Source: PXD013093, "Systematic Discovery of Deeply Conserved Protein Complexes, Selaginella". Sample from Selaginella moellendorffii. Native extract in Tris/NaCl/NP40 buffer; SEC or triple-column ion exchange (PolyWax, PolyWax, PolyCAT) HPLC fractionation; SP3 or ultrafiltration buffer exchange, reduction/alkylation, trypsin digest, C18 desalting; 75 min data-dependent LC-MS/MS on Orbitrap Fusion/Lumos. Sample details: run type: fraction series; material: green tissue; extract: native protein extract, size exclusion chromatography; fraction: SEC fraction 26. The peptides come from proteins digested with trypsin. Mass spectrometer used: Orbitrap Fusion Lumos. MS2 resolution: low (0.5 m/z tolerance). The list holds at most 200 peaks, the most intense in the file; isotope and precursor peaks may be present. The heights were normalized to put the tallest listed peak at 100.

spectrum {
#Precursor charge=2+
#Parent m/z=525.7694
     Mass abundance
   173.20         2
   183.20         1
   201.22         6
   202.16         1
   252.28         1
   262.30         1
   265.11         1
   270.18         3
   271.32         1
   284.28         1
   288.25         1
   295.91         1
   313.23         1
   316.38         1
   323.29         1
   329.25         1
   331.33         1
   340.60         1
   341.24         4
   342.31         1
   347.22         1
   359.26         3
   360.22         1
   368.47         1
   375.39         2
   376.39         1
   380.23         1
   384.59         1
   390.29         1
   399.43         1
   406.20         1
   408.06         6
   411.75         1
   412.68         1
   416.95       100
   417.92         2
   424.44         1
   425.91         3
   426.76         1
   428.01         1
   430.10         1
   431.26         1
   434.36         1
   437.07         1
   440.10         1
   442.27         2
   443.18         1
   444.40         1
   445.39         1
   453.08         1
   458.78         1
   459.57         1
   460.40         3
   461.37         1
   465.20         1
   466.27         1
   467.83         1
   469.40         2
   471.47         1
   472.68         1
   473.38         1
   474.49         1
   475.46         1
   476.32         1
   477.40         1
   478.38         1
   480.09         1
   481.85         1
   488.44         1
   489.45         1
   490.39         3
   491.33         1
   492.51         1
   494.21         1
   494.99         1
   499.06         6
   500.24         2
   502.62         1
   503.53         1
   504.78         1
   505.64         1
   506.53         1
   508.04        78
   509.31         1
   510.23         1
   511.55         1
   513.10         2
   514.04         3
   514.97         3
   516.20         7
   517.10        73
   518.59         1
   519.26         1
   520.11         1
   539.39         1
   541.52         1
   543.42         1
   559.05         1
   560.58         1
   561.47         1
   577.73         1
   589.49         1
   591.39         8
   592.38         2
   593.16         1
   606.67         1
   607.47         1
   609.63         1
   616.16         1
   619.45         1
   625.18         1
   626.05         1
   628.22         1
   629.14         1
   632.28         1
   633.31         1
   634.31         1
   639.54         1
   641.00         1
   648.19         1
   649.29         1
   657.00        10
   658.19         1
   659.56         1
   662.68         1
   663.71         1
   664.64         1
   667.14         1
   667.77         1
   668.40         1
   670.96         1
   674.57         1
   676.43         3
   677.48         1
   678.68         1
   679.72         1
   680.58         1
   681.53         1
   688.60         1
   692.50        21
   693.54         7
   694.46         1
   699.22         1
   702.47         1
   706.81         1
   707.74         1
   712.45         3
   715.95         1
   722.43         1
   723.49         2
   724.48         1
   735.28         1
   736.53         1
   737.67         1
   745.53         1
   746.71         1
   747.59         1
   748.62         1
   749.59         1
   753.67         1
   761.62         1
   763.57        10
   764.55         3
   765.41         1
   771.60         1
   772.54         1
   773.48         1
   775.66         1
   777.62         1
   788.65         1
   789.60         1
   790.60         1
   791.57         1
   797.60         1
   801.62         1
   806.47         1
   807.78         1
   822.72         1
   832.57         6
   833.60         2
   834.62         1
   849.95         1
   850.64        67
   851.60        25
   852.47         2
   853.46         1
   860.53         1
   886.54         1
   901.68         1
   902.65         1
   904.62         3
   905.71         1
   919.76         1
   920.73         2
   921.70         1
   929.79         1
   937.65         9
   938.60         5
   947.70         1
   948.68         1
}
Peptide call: LSSATTDLDK (high)
Modified residues: none
Formula: C43H75N11O19
Calculated mass: 1049.5241 Da
Error: +0.2 ppm
Share of listed intensity explained: 63%
Bond coverage: 8 of 9
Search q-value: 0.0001
Source protein: ATP synthase F1 complex delta/epsilon subunit N-terminal domain-containing protein (SELMODRAFT_166842, D8R026)
Measured neutral mass: 1049.524 Da
Residues the ladder does not order: L8-D9
Ion assignments:
mz,ion
201.22,b2
270.18,b3-H2O
341.24,b4-H2O
359.26,b4
360.22,b4 isotope
375.39,y3
376.39,y3 isotope
416.95,y8-H2O++
425.91,y8++
460.40,b5
461.37,b5 isotope
490.39,y4
491.33,y4 isotope
517.10,precursor-H2O++
591.39,y5
592.38,y5 isotope
676.43,b7
677.48,b7 isotope
692.50,y6
693.54,y6 isotope
763.57,y7
764.55,y7 isotope
832.57,y8-H2O
833.60,y8-H2O isotope
850.64,y8
851.60,y8 isotope
904.62,b9
905.71,b9 isotope
937.65,y9
938.60,y9 isotope